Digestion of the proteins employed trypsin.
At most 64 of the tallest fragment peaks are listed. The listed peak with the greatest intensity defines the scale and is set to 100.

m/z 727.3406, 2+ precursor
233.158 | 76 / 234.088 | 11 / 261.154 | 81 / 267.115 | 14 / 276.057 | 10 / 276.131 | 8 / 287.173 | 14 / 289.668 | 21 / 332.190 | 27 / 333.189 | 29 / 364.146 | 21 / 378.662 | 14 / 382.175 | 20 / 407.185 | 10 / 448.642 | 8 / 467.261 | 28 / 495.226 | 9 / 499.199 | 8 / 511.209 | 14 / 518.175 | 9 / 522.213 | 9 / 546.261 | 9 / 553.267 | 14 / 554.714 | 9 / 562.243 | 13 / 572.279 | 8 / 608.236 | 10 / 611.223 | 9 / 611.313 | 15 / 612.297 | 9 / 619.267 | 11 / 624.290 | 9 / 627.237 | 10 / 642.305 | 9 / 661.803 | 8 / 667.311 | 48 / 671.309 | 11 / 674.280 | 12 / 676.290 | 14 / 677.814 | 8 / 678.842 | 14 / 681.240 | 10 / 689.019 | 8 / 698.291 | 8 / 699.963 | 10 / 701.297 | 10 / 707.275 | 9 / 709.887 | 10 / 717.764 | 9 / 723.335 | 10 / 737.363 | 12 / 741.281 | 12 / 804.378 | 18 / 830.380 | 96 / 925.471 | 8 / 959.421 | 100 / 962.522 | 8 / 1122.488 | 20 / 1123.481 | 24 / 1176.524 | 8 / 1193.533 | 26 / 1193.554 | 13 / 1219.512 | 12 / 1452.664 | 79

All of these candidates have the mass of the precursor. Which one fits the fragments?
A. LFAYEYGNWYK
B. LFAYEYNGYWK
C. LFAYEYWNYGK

B.

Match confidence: almost certain
Assignments: 333.189 is y2; 553.267 is y4; 667.311 is y5; 830.380 is y6; 959.421 is y7; 1122.488 is y8; 1193.533 is y9; 261.154 is b2; 332.190 is b3; 624.290 is b5; 407.185 is y6-NH3 2+; 661.803 is y10-H2O 2+; 364.146 is internal-AYE; 382.175 is internal-FAY